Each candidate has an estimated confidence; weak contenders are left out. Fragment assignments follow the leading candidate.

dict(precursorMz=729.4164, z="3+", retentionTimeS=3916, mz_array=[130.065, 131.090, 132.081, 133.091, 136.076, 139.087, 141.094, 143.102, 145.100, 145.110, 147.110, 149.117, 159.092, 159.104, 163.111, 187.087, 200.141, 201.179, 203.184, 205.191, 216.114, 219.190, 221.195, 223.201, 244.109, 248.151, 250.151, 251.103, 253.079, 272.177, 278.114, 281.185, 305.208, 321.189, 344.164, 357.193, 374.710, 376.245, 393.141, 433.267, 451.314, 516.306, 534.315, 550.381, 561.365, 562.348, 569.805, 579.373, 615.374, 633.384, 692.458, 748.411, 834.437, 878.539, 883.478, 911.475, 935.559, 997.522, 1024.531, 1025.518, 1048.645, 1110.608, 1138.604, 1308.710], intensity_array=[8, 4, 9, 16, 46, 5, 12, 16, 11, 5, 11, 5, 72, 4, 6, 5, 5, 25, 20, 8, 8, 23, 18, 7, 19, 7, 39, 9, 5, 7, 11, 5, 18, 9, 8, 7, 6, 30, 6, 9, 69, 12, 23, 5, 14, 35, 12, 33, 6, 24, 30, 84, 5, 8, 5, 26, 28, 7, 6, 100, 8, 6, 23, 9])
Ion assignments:
m/z 451.314: y(1) +K[iTRAQ8plex]
m/z 579.373: y(2) +Q
m/z 692.458: y(3) +L
m/z 878.539: y(4) +W
m/z 935.559: y(5) +G
m/z 1048.645: y(6) +I
m/z 376.245: b(1) +[iTRAQ8plex]-A
m/z 433.267: b(2) +G
m/z 534.315: b(3) +T
m/z 633.384: b(4) +V
m/z 748.411: b(5) +D
m/z 911.475: b(6) +Y
m/z 1025.518: b(7) +N
m/z 1138.604: b(8) +I
m/z 1308.710: b(10) +IG
m/z 561.365: y(2)-H2O
m/z 562.348: y(2)-NH3
m/z 516.306: b(3)-H2O
m/z 615.374: b(4)-H2O
m/z 883.478: a(6)
m/z 997.522: a(7)
m/z 1110.608: a(8)
m/z 216.114: int GW-CO
m/z 244.109: int GW
m/z 278.114: int YN
m/z 357.193: int IGW
m/z 393.141: int DYN
m/z 136.076: imm(Y)
m/z 159.092: imm(W)
Candidate: [iTRAQ8plex]-AGTVDYNIIGWLQK[iTRAQ8plex] (99%)
Modifications: an iTRAQ 8-plex tag on the N-terminus and an iTRAQ 8-plex tag on K14
Elemental formula: C87[13C]14H160N24[15N]2O27
Calculated mass: 2185.2357 Da
Mass error: -3.8 ppm
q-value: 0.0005
Observed mass: 2185.227 Da

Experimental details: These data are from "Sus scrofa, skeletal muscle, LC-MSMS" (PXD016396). organism=Sus scrofa domesticus. Conditions of this sample: run type: fraction series; strain: Duroc x Landrace x Large White crossbred; material: longissimus dorsi skeletal muscle; multiplexed diets: control (1.31% lysine), lysine deficiency (0.83% lysine), lysine rescue, pooled reference; fraction: 10. Proteolysis: trypsin. Note that the data were acquired on Orbitrap Fusion with HCD fragmentation.